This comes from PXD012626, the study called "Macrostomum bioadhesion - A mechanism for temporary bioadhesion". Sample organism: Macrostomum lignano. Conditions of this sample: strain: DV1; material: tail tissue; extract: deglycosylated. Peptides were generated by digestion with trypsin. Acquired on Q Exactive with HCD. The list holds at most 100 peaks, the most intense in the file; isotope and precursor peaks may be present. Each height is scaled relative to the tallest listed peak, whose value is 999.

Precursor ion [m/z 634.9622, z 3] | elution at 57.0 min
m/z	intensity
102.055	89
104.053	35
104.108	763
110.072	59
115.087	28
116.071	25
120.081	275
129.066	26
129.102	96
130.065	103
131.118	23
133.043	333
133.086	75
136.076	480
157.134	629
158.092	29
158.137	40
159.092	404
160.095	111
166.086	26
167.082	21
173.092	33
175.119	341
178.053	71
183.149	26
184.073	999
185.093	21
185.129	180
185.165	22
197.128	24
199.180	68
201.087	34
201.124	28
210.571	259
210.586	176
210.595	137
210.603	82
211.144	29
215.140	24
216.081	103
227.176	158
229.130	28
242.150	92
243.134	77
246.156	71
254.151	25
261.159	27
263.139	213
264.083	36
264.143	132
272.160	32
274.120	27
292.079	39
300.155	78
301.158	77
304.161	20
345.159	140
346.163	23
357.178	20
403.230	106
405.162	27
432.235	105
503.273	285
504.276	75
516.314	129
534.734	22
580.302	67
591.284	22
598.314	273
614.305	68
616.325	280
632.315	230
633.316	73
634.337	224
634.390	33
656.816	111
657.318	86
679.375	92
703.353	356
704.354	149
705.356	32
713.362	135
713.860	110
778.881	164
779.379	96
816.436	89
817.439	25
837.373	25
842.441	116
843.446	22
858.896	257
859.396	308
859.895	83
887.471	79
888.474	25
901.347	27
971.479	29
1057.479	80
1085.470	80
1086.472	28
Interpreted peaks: 102.055 immonium E; 104.053 immonium M; 129.066 b2; 136.076 immonium Y; 158.092 y1-NH3; 159.092 immonium W; 160.095 immonium W isotope; 175.119 y1; 242.150 b3; 304.161 y2; 403.230 y3; 516.314 y4; 679.375 y5; 842.441 y6; 843.446 y6 isotope; 971.479 y7
Peptide candidates:
#1 AGLMGSNDWEYYLVER: confident, 99%
Modifications: none; Elemental formula: C85H123N21O27S; Share of listed intensity explained: 17%; Backbone bonds with an ion: 9 of 15; Neutral mass: 1901.865 Da